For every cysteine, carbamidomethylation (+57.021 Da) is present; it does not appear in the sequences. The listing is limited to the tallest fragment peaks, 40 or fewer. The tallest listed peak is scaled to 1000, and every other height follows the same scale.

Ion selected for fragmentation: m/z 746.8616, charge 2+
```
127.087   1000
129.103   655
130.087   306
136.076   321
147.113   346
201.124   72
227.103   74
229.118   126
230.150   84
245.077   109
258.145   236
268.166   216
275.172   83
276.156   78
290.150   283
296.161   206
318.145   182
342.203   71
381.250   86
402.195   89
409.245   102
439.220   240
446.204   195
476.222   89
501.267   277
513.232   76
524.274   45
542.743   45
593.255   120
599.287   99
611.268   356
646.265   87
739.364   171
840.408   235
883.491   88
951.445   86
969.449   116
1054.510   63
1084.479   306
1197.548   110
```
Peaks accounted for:
mz,ion
147.113,y1 +K
276.156,y2 +E
439.220,y3 +Y
611.268,y5 +GD
739.364,y6 +K
840.408,y7 +T
969.449,y8 +E
1084.479,y9 +D
542.743,y9^2
599.287,y10^2 +L
296.161,b3 +[Gln->pyro-Glu]-QAI
409.245,b4 +L
524.274,b5 +D
1054.510,b10
129.103,y1-H2O
130.087,y1-NH3
258.145,y2-H2O
593.255,y5-H2O
951.445,y8-H2O
476.222,y8-H2O^2
268.166,a3
381.250,a4
201.124,LD-CO internal
229.118,LD internal
230.150,TK internal
245.077,DE internal
342.203,ILD internal
136.076,imm. Y
Sequence: [Gln->pyro-Glu]-QAILDETKGDYEK, firm, 99%
Modified residues: cyclisation to pyroglutamate on the N-terminus
Precursor error: -0.4 ppm
Explained intensity: 66%
Protein's organism: Homo sapiens

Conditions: The analysed material came from Homo sapiens. Sample conditions: material: peripheral blood mononuclear cells; treatment: untreated control; extract: cytoplasmic proteins; method: LC-MS/MS, Q Exactive. Fragmentation | HCD.